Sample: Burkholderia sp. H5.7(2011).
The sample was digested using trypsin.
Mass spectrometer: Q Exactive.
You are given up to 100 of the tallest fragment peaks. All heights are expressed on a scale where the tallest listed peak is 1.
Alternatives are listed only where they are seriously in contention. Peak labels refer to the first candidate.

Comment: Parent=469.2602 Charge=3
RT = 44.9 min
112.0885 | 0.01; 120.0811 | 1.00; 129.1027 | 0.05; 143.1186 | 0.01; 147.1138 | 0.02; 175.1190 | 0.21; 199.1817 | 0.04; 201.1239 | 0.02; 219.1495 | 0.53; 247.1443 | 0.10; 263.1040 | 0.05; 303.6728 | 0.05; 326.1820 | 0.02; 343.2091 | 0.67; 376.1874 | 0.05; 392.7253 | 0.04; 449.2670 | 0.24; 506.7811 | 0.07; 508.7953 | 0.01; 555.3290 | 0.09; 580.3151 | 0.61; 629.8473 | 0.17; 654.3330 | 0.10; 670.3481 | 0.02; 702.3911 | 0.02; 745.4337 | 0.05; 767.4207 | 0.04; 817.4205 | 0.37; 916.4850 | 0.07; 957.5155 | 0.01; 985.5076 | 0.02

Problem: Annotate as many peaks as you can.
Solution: 120.0811 [Imm-F], 343.2091 [y3], 580.3151 [y10^2], 219.1495 [a2], 449.2670 [y8^2], 175.1190 [y1], 629.8473 [y11^2], 247.1443 [b2], 654.3330 [y6-17], 506.7811 [y9^2], 376.1874 [internal FDL], 263.1040 [internal FD], 767.4207 [y7-17], 392.7253 [y7^2], 326.1820 [y3-17], 112.0885 [Imm-R-17]

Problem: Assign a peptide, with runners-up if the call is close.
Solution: FVFDLLGRDPAR
How sure: high